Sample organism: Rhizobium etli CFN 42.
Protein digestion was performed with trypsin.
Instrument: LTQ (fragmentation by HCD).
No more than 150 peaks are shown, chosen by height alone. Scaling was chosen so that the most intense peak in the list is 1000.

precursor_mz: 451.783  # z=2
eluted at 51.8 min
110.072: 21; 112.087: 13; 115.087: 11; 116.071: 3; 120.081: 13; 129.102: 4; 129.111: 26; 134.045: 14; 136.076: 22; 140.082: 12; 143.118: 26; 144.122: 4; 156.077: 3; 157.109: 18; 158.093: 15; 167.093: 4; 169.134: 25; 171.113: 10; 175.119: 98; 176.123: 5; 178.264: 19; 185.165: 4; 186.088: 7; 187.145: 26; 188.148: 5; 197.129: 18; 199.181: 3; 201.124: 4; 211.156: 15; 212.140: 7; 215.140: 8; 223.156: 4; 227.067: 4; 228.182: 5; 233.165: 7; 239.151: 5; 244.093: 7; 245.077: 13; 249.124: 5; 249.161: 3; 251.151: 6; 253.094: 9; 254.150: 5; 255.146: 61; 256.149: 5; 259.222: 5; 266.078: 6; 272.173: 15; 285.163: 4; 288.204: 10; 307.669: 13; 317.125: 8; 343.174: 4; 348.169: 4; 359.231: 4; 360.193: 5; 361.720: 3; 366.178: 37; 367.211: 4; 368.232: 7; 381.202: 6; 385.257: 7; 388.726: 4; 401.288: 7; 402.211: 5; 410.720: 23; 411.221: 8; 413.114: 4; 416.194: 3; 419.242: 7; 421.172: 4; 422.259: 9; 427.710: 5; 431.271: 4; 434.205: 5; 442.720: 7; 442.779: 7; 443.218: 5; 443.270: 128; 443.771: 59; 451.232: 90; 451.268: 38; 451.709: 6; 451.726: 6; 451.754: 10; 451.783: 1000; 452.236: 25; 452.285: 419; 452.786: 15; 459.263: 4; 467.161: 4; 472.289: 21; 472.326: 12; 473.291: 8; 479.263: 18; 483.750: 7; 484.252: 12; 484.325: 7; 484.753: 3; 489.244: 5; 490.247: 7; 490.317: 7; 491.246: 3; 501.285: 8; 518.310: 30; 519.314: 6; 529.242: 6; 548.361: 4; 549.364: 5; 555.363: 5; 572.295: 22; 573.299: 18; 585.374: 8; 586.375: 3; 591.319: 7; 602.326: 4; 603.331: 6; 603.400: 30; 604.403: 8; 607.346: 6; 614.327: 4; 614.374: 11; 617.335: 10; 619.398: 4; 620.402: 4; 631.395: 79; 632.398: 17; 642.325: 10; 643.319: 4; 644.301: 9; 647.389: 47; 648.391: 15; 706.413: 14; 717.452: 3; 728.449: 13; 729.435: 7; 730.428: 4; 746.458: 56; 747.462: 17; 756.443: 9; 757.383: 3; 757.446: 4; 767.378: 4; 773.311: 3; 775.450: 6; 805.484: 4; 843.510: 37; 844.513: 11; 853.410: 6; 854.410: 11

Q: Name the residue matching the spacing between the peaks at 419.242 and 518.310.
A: Measured gap 99.068 versus residue mass 99.068: a match to valine (V).

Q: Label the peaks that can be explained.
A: 451.783: precursor^2 | 452.285: precursor^2 isotope | 443.270: precursor-17^2 | 175.119: y(1) | 631.395: b(5) | 255.146: y(2)-17 | 443.771: precursor-17^2 isotope | 746.458: y(6) | 647.389: y(5) | 603.400: a(5) | 518.310: b(4) | 136.076: Y immonium | 157.109: y(1)-18 | 632.398: b(5) isotope | 747.462: y(6) isotope | 272.173: y(2) | 452.786: precursor^2 2nd isotope | 158.093: y(1)-17 | 648.391: y(5) isotope | 728.449: b(6) | 112.087: R-17 immonium | 604.403: a(5) isotope | 501.285: b(4)-17 | 490.317: a(4) | 419.242: b(3) | 729.435: y(6)-17 | 484.325: y(4) | 442.779: precursor-18^2 | 368.232: y(3)-17 | 385.257: y(3) | 519.314: b(4) isotope | 228.182: a(2) | 402.211: b(3)-17 | 256.149: y(2)-17 isotope | 176.123: y(1) isotope | 239.151: b(2)-17

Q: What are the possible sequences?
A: RVYVLPR (prob. 0.99)

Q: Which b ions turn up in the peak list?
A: b3, b4, b5 and b6.

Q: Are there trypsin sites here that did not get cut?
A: 1 altogether: after R1.

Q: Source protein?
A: Uncharacterized protein (RHE_CH02922, Q2K647), residues 11 to 17.

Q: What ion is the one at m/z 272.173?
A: That peak, m/z 272.173, is y(2): the last 2 residues (PR), charge 1+.